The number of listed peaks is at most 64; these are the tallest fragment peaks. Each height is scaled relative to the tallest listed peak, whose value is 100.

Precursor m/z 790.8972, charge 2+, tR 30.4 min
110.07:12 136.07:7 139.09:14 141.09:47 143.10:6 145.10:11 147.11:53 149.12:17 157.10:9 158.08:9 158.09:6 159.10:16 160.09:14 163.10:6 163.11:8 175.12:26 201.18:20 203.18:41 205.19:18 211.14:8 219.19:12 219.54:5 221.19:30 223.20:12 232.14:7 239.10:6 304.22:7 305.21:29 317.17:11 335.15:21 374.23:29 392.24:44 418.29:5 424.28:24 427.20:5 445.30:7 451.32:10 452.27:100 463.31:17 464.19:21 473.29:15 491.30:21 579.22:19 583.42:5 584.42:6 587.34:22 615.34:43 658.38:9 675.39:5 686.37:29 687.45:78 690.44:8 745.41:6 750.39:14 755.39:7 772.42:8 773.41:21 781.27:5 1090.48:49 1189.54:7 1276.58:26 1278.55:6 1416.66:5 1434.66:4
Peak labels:
mz,ion
175.12,y1
335.15,y2
464.19,y3
579.22,y4
781.27,y6
1090.48,y9
1189.54,y10
392.24,b1
491.30,b2
158.09,y1-NH3
473.29,b2-H2O
463.31,a2
ID: (+304.21)-SVPIVSDDEC(+57.02)R (99%)
Modified residues: an iTRAQ 8-plex tag on the N-terminus and carbamidomethylation on C10 | Calculated monoisotopic mass: 1579.7819 Da | Precursor mass error: -1.3 ppm | Matched intensity: 22% | Precursor neutral mass: 1579.780 Da

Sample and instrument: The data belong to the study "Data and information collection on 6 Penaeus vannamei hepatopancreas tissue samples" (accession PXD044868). Sample origin: Penaeus vannamei. Sample conditions: material: hepatopancreas; treatment: white spot syndrome virus infection; time: 12 h post infection. Protease for the digest: trypsin. The measurements were made on Q Exactive HF.